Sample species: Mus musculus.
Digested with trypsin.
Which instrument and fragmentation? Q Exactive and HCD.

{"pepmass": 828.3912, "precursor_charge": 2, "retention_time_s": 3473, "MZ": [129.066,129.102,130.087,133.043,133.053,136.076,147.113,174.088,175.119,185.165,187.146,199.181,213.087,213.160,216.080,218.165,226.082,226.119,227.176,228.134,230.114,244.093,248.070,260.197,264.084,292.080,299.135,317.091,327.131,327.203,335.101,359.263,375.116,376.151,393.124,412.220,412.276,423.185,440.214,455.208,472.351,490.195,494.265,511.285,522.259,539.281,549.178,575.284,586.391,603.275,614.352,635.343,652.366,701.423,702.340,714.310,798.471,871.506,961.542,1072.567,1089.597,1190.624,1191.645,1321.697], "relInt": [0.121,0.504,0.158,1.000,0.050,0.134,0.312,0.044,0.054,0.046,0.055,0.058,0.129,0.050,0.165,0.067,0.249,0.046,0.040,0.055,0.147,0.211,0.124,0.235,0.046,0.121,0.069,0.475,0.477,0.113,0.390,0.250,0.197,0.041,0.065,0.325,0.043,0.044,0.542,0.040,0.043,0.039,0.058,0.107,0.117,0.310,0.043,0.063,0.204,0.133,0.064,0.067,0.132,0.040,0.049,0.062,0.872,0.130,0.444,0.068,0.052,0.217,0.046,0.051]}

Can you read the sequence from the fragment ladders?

The precursor at m/z 828.3912 with charge 2+ has a neutral mass of 1654.768 Da.

The y ions, taken from the C-terminus, build up from water plus a proton (19.018):
y1 147.113: +128.095 = K
y2 260.197: +113.084 = L/I
y3 359.263: +99.066 = V
y4 472.351: +113.088 = L/I
y5 586.391: +114.040 = N
y6 701.423: +115.032 = D
y7 798.471: +97.048 = P
y8 961.542: +163.071 = Y
y9 1089.597: +128.055 = Q
y11 1321.697: +232.100 = a gap (could be M + T, in either order)
How far from the last y ion to MH+? 334.08 = a stretch of undetermined residues

From these steps alone: <gap 334.08><gap 232.100>QYPDNLVLK. Read L as L or I.

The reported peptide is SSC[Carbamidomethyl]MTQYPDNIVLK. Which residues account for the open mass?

334.08: SSC[Carbamidomethyl], 334.095 by calculation
232.100: MT, 232.088 by calculation
Its calculated mass is 1654.769 Da, and the precursor gives 1654.768.

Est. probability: 99%
Labelled peaks:
m/z 147.11: y1
m/z 260.20: y2
m/z 359.26: y3
m/z 472.35: y4
m/z 586.39: y5
m/z 701.42: y6
m/z 798.47: y7
m/z 961.54: y8
m/z 1089.60: y9
m/z 1190.62: y10
m/z 1321.70: y11
m/z 335.10: b3
m/z 129.10: y1-H2O
m/z 130.09: y1-NH3
m/z 1072.57: y9-NH3
m/z 317.09: b3-H2O
m/z 549.18: b5-H2O
m/z 327.13: int(PDN)
m/z 327.20: int(NIV)
m/z 375.12: int(C[Carbamidomethyl]MT-H2O)
m/z 376.15: int(YPD)
m/z 393.12: int(C[Carbamidomethyl]MT)
m/z 440.21: int(PDNI)
m/z 490.20: int(YPDN)
m/z 539.28: int(PDNIV)
m/z 652.37: int(PDNIVL)
m/z 133.04: imm C(cam)
m/z 136.08: imm Y